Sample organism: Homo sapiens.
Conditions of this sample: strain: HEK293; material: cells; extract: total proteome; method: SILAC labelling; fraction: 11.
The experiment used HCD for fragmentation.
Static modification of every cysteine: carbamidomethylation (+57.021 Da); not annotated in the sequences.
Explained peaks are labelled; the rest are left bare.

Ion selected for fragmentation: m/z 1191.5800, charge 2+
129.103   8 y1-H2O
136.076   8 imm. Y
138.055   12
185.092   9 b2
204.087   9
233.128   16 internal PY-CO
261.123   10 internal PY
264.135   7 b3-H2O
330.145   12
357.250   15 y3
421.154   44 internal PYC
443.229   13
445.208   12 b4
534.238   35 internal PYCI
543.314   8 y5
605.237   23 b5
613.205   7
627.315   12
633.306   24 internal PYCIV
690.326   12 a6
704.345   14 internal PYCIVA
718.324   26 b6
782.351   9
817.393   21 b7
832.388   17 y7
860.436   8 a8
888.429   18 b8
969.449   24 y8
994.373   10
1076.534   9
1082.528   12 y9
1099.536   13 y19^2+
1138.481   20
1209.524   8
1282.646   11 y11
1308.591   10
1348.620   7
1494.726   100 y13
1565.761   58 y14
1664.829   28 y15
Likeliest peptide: PSPYCIVAPDTVIHCEGEPIK [near certain, 99%]
Modified residues: only the fixed ones; Theoretical neutral mass: 2381.1396 Da; Matched intensity: 81%; Bond coverage: 12 of 20; Protein: Transitional endoplasmic reticulum ATPase (VCP, P55072); Protein positions: 170-190; Species: Homo sapiens; Measured neutral mass: 2381.145 Da